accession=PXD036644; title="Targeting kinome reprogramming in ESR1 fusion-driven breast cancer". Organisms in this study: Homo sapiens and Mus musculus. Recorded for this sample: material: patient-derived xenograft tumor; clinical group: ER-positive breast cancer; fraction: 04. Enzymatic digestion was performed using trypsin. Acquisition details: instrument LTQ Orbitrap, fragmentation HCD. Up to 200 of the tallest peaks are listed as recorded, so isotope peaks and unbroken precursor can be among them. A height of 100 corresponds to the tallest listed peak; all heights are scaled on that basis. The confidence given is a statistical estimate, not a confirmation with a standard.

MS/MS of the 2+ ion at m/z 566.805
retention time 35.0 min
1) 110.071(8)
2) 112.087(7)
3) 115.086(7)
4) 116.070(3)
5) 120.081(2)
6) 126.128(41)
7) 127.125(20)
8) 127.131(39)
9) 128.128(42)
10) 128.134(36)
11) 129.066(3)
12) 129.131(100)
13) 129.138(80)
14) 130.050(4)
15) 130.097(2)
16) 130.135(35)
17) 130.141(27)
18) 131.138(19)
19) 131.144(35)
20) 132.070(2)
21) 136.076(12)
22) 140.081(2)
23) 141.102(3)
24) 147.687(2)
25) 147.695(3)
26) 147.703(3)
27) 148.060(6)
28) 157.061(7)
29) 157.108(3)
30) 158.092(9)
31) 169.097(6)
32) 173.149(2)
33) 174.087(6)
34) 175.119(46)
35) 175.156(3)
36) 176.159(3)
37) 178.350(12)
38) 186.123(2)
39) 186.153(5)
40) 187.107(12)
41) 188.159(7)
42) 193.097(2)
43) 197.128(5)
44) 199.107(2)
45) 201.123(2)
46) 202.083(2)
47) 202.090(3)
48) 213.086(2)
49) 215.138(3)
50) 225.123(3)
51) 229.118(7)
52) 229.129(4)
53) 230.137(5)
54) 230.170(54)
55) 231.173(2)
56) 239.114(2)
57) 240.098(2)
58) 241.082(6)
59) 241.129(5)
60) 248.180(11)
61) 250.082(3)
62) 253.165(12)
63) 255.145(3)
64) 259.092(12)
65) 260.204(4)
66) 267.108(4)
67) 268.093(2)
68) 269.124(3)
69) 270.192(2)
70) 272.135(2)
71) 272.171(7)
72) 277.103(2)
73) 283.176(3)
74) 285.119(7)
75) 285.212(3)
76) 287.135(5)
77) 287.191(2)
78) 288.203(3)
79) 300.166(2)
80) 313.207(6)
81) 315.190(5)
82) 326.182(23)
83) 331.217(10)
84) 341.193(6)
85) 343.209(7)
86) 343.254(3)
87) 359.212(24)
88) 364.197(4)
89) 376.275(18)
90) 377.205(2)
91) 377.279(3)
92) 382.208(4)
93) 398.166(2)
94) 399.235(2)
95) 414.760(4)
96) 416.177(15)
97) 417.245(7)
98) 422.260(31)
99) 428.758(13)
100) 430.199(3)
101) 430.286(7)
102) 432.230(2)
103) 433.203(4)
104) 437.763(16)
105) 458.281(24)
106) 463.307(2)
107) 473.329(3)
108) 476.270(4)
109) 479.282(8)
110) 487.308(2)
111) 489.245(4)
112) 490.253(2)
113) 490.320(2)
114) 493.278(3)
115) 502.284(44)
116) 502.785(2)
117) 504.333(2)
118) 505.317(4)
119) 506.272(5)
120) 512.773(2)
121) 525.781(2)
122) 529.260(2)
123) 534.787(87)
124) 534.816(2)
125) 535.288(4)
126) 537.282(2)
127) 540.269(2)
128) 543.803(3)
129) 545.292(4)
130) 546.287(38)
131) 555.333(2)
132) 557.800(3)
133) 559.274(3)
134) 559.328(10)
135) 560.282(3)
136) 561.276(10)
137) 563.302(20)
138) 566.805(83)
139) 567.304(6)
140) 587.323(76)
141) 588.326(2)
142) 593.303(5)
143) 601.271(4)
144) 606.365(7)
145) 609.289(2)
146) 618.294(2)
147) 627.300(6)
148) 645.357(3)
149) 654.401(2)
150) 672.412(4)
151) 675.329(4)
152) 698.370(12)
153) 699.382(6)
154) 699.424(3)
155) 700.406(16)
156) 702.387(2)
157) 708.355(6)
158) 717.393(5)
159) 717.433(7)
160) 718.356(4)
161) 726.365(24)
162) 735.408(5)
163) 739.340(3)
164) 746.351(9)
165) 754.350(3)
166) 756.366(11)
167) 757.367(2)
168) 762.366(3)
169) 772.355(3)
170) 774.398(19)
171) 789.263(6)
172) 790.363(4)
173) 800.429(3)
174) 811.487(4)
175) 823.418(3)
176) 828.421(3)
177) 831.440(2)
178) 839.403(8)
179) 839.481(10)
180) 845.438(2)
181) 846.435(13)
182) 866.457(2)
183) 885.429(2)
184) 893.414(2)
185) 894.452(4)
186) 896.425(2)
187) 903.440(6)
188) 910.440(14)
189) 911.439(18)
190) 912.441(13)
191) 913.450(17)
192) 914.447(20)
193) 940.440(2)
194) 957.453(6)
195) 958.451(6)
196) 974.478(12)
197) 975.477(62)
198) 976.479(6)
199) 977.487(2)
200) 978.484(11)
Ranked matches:
* [TMT6plex]-EVEIREE (prob. 0.95)
Elemental formula: C45[13C]4H82N11[15N]O18 | Theoretical neutral mass: 1131.5975 Da | Bonds covered: 6 of 6 | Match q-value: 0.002 | Protein match: Mannosyl-oligosaccharide 1,2-alpha-mannosidase IA (MAN1A1, P33908) | Organism: Homo sapiens | Measured neutral mass: 1131.595 Da | Residues the ladder does not order: none
Matched peaks: 148.060 [y1], 277.103 [y2], 433.203 [y3], 546.287 [y4], 675.329 [y5], 774.398 [y6], 359.212 [b1], 458.281 [b2], 587.323 [b3], 700.406 [b4], 428.758 [b5^2+], 493.278 [b6^2+], 130.050 [y1-H2O], 259.092 [y2-H2O], 416.177 [y3-NH3], 529.260 [y4-NH3], 839.481 [b5-NH3], 331.217 [a1], 430.286 [a2], 559.328 [a3], 672.412 [a4], 557.800 [parent-H2O^2+], 566.805 [parent^2+], 399.235 [int EIR], 112.087 [immonium R-NH3], 230.170 [cleaved tag], 126.128 [reporter ion], 127.125 [reporter ion], 127.131 [reporter ion], 128.128 [reporter ion], 128.134 [reporter ion], 129.131 [reporter ion], 129.138 [reporter ion], 130.135 [reporter ion], 130.141 [reporter ion], 131.138 [reporter ion], 131.144 [reporter ion], 231.173 [cleaved tag M+1], 567.304 [parent^2+ M+1], 588.326 [b3 M+1]